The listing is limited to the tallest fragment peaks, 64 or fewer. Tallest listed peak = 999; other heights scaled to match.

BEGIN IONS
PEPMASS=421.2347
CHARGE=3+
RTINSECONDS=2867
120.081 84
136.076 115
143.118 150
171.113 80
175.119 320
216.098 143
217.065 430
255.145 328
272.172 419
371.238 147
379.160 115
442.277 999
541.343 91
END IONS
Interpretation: SQYIASAVAVPR
Probability correct: 0.99
Lower-ranked matches: none
Modified residues: none
Theoretical neutral mass: 1260.6826 Da
Bond coverage: 7 of 11
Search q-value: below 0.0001
Taxon: Streptococcus mutans
Measured neutral mass: 1260.682 Da
Order taken from the database: S1-Q2, I4-A7
Interpreted peaks:
* 136.076 = immonium Y
* 143.118 = int(AV-28)
* 171.113 = int(AV)
* 175.119 = y1
* 216.098 = b2
* 255.145 = y2-17
* 272.172 = y2
* 371.238 = y3
* 379.160 = b3
* 442.277 = y4
* 541.343 = y5

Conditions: The sample is from Streptococcus mutans serotype C. Digestion protease: trypsin. The instrument used was Q Exactive HF.